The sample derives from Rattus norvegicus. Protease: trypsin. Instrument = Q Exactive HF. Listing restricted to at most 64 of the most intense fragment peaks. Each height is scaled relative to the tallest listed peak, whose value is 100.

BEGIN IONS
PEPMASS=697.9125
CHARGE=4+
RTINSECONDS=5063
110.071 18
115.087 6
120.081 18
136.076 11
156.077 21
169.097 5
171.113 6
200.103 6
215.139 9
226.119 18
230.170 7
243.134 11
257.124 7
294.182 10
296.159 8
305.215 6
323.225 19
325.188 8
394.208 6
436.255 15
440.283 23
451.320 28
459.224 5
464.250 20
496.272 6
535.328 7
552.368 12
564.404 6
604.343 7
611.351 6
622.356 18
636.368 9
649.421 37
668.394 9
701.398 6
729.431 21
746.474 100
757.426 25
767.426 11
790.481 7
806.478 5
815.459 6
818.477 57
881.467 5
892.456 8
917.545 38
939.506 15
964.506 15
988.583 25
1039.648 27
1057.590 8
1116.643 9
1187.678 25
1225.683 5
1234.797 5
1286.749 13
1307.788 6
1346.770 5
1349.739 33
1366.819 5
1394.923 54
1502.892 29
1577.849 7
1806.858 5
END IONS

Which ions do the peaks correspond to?
internal-PA: 169.097
internal-VA: 171.113
internal-AQ: 200.103
internal-VPP: 294.182
internal-PPT: 296.159
intact tag: 305.215
b1: 436.255
y1: 451.320
internal-PPTPA: 464.250
b2: 535.328
y2: 552.368
b3-H2O: 604.343
b3: 622.356
y3: 649.421
b4-H2O: 701.398
y4: 746.474
a5: 790.481
b5: 818.477
b6: 917.545
b7: 988.583
y7: 1039.648
b8: 1116.643
b9: 1187.678
b10: 1286.749
y12: 1502.892

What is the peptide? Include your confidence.
(+304.21)-MVSPVVAQAVPPTPAPPVPPTK(+304.21) (0.99)

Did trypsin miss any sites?
Zero missed sites.

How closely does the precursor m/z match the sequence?
The theoretical value, m/z 697.9127, yields a relative error of -0.3 ppm.

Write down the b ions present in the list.
b1, b2, b3, b5, b6, b7, b8, b9 and b10.